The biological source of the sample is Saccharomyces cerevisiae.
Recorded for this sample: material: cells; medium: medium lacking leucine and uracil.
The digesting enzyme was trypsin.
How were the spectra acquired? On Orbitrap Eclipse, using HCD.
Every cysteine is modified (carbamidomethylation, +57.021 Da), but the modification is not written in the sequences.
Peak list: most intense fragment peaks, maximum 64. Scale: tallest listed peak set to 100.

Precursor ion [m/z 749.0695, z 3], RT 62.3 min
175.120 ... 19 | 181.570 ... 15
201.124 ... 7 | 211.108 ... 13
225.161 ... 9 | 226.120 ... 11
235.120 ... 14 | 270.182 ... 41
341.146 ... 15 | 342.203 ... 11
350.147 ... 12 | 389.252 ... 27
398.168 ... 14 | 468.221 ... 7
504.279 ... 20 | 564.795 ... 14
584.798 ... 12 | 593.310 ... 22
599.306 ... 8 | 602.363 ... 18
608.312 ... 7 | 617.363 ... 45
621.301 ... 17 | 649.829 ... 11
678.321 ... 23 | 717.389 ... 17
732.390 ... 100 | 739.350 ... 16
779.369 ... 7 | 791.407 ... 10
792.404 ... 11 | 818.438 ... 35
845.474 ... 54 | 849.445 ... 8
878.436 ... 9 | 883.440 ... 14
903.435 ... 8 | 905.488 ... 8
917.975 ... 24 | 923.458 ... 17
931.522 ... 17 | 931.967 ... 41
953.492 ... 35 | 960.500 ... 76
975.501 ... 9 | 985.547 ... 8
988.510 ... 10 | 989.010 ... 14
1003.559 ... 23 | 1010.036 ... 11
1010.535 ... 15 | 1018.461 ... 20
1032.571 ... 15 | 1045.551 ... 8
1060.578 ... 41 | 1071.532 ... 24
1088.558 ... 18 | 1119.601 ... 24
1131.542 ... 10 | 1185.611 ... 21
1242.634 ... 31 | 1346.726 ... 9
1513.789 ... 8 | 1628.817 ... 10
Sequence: GVILPHDTK(+42.01)GPQDIDLDTIR
ID confidence: 99%
Monoisotopic mass: 2244.1750 Da
Precursor error: +5.2 ppm
Explained intensity: 57%
Bonds covered: 13 of 19
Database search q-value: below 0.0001
Protein match: Mitochondrial inner membrane i-AAA protease supercomplex subunit MGR1 (MGR1, P25573)
Organism: Saccharomyces cerevisiae
Stretches of unproven order: G1-I3, H6-K9, T18-I19
Fragment annotation:
175.120	y1
389.252	y3
504.279	y4
617.363	y5
845.474	y7
960.500	y8
1088.558	y9
1185.611	y10
593.310	y10++
1242.634	y11
883.440	y15++
931.967	y16++
988.510	y17++
270.182	b3
1003.559	b9
1060.578	b10
1513.789	b14
1628.817	b15
1071.532	y9-NH3
584.798	y10-NH3++
923.458	y16-NH3++
985.547	b9-H2O
226.120	internal-PQ
235.120	internal-PH
341.146	internal-PQD
342.203	internal-IDL
350.147	internal-PHD
398.168	internal-GPQD
621.301	internal-PHDTK(+42.01)
678.321	internal-PHDTK(+42.01)G
989.010	y17++ isotope